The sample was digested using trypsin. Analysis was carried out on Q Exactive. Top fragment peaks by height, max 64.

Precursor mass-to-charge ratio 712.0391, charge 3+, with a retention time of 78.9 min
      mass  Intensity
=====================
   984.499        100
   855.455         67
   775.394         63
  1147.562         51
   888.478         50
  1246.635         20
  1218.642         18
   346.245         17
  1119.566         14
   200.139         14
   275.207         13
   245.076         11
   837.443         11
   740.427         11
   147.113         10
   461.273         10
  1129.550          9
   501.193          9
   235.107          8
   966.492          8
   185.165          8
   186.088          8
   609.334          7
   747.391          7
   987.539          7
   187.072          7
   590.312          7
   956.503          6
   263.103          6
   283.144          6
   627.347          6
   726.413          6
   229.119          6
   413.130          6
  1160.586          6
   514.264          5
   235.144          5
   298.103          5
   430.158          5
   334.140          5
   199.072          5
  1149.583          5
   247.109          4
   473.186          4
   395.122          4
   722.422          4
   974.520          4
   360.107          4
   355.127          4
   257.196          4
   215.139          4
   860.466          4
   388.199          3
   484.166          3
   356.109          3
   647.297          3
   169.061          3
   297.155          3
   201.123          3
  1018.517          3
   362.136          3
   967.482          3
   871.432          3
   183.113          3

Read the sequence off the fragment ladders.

The precursor is at m/z 712.0391, its charge is 3+, and its neutral mass is 2133.095 Da.

y series from the C-terminal end, starting value H2O + H+ (19.018):
y1 147.113: +128.095 = K
y2 275.207: +128.094 = K
y3 346.245: +71.038 = A
y4 461.273: +115.028 = D
y5 590.312: +129.039 = E
y7 775.394: +185.082 = a gap consistent with A + N, or G + Q
y8 888.478: +113.084 = L/I
y9 987.539: +99.061 = V
Subtract the last y ion from the whole peptide (MH+): 1146.56 = an unresolved gap

b ions read from the N-terminal end; the starting point is a proton (1.007):
b(n) 514.264: +513.257 = an unresolved gap
b(n) 627.347: +113.083 = L/I
b(n) 740.427: +113.080 = L/I
b(n) 855.455: +115.028 = D
b(n) 984.499: +129.044 = E
b(n) 1147.562: +163.063 = Y
b(n) 1246.635: +99.073 = V

What the steps support is [513.257]LLDEYVL[185.082]EDAKK; they leave the rest open. Each L may be isoleucine.

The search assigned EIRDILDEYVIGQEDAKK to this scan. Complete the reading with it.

513.257: EIRD, 513.255 by calculation
185.082: GQ, 185.080 by calculation
Peptide mass: 2133.095 Da (calculated).

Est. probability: 0.99
Interpreted peaks: y1 (147.113) | internal-GQ (186.088) | internal-DA (187.072) | internal-AK (200.139) | internal-DI-CO (201.123) | a2 (215.139) | internal-DI (229.119) | internal-DE (245.076) | y2-H2O (257.196) | y2 (275.207) | y3 (346.245) | y7^2 (388.199) | internal-GQED (430.158) | y4 (461.273) | b4 (514.264) | y5 (590.312) | b5-H2O (609.334) | b5 (627.347) | b6-H2O (722.422) | b6 (740.427) | y7 (775.394) | b7-H2O (837.443) | b7 (855.455) | y8 (888.478) | a8 (956.503) | b8-H2O (966.492) | b8-NH3 (967.482) | b8 (984.499) | y9 (987.539) | a9 (1119.566) | b9-H2O (1129.550) | b9 (1147.562) | a10 (1218.642) | b10 (1246.635)